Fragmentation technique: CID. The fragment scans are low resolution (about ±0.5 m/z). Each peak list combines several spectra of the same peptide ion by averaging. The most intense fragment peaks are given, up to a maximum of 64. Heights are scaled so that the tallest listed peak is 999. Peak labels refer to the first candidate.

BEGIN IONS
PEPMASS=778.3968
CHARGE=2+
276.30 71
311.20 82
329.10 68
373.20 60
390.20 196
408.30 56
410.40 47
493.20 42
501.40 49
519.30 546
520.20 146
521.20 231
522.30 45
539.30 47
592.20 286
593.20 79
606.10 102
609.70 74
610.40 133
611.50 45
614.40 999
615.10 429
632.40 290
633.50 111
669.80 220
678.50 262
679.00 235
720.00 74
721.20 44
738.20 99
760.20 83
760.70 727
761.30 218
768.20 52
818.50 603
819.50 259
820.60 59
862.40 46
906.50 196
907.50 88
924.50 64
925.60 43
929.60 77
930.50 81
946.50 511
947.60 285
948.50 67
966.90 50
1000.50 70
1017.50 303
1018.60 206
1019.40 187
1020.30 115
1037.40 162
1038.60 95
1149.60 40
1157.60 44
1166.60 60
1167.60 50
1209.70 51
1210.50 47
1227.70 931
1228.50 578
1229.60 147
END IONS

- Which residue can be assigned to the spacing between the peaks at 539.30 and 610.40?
  Subtraction gives 71.10, which matches the residue mass of alanine (A) (71.04).

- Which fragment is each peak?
  * 276.30 = y2+
* 390.20 = y3+
* 519.30 = y4+
* 632.40 = y5+
* 818.50 = y6+
* 946.50 = y7+
* 1017.50 = y8+
* 1227.70 = y10+
* 678.50 = y11++
* 329.10 = b3+
* 539.30 = b5+
* 610.40 = b6+
* 924.50 = b8+
* 1166.60 = b10+
* 373.20 = y3-NH3+
* 1000.50 = y8-NH3+
* 1209.70 = y10-H2O+
* 311.20 = b3-H2O+
* 408.30 = b4-H2O+
* 521.20 = b5-H2O+
* 906.50 = b8-H2O+
* 1149.60 = b10-NH3+
* 614.40 = y10++ or y5-H2O+
* 520.20 = y4+ isotope
* 611.50 = b6+ isotope
* 633.50 = y5+ isotope
* 819.50 = y6+ isotope
* 925.60 = b8+ isotope
* 947.60 = y7+ isotope
* 1018.60 = y8+ isotope
* 1167.60 = b10+ isotope
* 1210.50 = y10-H2O+ isotope
* 1228.50 = y10+ isotope

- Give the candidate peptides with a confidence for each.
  {"EAQPLAQWIENTR": "confident"}